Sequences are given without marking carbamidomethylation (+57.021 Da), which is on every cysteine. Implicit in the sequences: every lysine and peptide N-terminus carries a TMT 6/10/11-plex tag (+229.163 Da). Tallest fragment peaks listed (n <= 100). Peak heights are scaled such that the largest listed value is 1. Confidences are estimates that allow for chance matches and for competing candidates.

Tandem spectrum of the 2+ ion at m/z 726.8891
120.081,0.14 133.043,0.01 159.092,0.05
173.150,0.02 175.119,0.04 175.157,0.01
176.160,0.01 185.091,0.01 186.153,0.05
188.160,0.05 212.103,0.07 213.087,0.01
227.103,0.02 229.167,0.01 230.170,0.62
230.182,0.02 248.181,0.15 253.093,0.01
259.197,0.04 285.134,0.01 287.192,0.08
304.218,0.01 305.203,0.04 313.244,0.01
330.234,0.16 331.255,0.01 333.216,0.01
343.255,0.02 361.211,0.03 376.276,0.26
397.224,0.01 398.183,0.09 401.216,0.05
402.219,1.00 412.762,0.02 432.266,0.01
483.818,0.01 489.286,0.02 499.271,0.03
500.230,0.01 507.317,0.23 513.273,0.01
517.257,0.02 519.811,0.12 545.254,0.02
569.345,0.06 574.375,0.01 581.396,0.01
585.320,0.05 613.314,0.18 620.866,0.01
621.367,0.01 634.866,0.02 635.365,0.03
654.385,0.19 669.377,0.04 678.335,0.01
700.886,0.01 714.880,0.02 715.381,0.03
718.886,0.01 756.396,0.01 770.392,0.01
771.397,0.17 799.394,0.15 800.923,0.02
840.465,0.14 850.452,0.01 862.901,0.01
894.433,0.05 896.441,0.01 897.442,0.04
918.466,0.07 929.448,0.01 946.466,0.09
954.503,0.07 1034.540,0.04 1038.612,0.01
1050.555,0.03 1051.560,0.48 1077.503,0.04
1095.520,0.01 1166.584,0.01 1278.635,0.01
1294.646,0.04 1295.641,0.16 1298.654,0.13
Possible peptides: {"GDPNWFMK": "99%"}
Mods: only the fixed ones | Precursor error: -0.0 ppm | Taxon: Homo sapiens | Measured neutral mass: 1451.764 Da
Fragment matches: 402.22 [b2]; 230.17 [whole tag]; 1051.56 [y6]; 376.28 [y1]; 507.32 [y2]; 654.39 [y3]; 613.31 [b4]; 771.40 [a5]; 799.39 [b5]; 840.47 [y4]; 120.08 [Imm-F]; 946.47 [b6]; 398.18 [internal PNW]; 287.19 [b1]; 212.10 [internal PN]; 954.50 [y5]; 918.47 [a6]; 585.32 [a4]; 159.09 [Imm-W]; 259.20 [a1]; 1077.50 [b7]; 1034.54 [y6-17]; 499.27 [b3]; 545.25 [internal PNWF]; 1166.58 [y7]; 185.09 [internal DP-28]; 213.09 [internal DP]

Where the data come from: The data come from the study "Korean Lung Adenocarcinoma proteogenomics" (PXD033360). Biological source: Homo sapiens. The sample: material: lung tissue; clinical group: never-smoker lung adenocarcinoma without EGFR or ALK alteration; extract: tryptic peptides, high-pH reversed-phase fraction, global proteome; fraction: 12. Enzyme: trypsin. MS2 spectra: HCD, acquired on Q Exactive.